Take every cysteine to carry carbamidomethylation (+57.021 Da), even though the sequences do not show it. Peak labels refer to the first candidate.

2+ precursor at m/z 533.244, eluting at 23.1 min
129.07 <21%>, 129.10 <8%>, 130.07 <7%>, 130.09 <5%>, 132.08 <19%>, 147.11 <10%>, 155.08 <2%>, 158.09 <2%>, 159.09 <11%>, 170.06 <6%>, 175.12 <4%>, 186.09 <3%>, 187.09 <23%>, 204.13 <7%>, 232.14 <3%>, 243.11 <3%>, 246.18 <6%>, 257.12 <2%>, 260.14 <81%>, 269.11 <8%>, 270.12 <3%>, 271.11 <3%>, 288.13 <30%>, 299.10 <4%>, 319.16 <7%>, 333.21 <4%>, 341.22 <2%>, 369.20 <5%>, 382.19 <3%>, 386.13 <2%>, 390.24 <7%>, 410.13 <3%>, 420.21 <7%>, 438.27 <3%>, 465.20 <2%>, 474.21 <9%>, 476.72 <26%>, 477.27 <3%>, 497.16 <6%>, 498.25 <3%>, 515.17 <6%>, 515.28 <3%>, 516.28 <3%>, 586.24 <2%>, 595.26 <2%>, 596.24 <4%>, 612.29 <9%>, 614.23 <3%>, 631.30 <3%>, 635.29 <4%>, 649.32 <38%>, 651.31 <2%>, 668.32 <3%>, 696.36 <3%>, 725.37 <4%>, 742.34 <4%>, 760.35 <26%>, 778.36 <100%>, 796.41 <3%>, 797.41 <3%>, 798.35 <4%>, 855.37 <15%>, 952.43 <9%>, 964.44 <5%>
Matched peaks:
* 147.11 = y1 +K
* 246.18 = y2 +V
* 333.21 = y3 +S
* 390.24 = y4 +G
* 477.27 = y5 +S
* 649.32 = y7 +DG
* 778.36 = y8 +E
* 964.44 = y9 +W
* 288.13 = b2 +TW
* 129.10 = y1-H2O
* 130.09 = y1-NH3
* 516.28 = y6-H2O
* 631.30 = y7-H2O
* 760.35 = y8-H2O
* 474.21 = y9-NH3 2+
* 270.12 = b2-H2O
* 260.14 = a2
* 159.09 = Imm-W
First choice: TWEDGSGSVK (99%)
Elemental formula: C45H68N12O18
Monoisotopic mass: 1064.4775 Da
Specificity: one end was not made by the enzyme

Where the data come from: Source organism: Moorella thermoacetica ATCC 39073. Conditions of this sample: strain: ATCC 39073. The protease used was trypsin. For these measurements the instrument was Orbitrap Fusion Lumos and fragmentation was done by HCD.